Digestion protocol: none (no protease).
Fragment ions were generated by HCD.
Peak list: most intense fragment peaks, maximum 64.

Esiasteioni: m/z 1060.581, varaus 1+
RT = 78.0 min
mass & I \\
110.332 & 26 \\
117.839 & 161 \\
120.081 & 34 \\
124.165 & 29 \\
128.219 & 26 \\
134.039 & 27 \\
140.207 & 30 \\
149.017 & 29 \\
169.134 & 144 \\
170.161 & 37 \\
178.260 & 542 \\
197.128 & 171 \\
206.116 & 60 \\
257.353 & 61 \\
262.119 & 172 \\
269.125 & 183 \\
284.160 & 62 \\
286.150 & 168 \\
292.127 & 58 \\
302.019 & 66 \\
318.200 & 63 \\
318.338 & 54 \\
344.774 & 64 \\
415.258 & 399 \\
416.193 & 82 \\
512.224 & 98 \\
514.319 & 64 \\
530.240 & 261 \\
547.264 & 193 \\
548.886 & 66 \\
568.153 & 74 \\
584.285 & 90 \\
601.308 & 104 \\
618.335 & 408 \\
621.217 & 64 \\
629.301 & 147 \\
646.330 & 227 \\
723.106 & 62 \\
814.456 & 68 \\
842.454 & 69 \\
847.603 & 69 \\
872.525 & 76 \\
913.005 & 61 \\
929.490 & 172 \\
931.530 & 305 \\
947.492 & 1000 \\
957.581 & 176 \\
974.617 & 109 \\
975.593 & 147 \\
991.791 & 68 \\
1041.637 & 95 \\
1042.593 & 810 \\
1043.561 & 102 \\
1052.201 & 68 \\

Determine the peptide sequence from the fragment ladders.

Converting the precursor at m/z 1060.581 (1+) to neutral mass gives 1059.574 Da.

The y series is read from the C-terminus and starts from water plus a proton (19.018):
y? 318.200: +299.182 = possibly L/I + W (order not shown)
y? 415.258: +97.058 = P
y? 514.319: +99.061 = V
y? 931.530: +417.211 = a gap, not read here
From the last y ion to the intact peptide (MH+): 129.05 = E

b series, reading in from the N-terminus, initial value a proton (1.007):
b2 286.150: +285.143 = possibly E + R, or V + W (order not shown)
b4 547.264: +261.114 = possibly F + N (order not shown)
b5 646.330: +99.066 = V
b7 842.454: +196.124 = possibly P + V (order not shown)
b8 929.490: +87.036 = S
Last b ion to MH+ minus water: 113.08 = L/I

From b 286.150, y 931.530 and the neutral mass: 156.09 = R
From b 842.454, y 318.200 and the neutral mass: 99.07 = V

So far the sequence reads ER<261.114>VPVSL, with masses in place of the unread parts. L is written for L/I.

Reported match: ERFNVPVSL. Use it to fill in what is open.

- FN: calculated 261.111, observed 261.114
Whole peptide: calculated 1059.571 Da, measured 1059.574.

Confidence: almost certain, 99%
Peaks accounted for: 120.08 immonium F, 284.16 internal PVS, 286.15 b2, 318.20 y3, 415.26 y4, 514.32 y5, 530.24 b4-NH3, 547.26 b4, 618.34 a5, 629.30 b5-NH3, 646.33 b5, 814.46 a7, 842.45 b7, 929.49 b8, 931.53 y8, 1043.56 precursor-NH3